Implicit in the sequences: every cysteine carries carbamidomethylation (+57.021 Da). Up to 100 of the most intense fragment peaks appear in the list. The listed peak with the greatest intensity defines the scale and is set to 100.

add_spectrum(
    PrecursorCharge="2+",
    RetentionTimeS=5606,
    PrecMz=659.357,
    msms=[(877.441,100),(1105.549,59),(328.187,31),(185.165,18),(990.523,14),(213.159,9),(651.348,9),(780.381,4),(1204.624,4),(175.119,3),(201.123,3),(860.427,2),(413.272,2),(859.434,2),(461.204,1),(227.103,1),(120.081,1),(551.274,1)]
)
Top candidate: LVDLPESFLER
Estimated confidence: very high
Backbone bonds with an ion: 7 of 10; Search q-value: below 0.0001; Measured neutral mass: 1316.699 Da
Assignments: {"120.081": "imm(F)", "175.119": "y(1)", "185.165": "a(2)", "213.159": "b(2)", "227.103": "internal PE", "328.187": "b(3)", "461.204": "internal PESF", "651.348": "y(5)", "780.381": "y(6)", "859.434": "y(7)-H2O", "877.441": "y(7)", "990.523": "y(8)", "1105.549": "y(9)", "1204.624": "y(10)"}

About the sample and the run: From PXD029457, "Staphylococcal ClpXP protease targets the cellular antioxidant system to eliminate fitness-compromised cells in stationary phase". Sample species: Staphylococcus aureus. Protein digestion was performed with trypsin. The instrument was Orbitrap Fusion Lumos.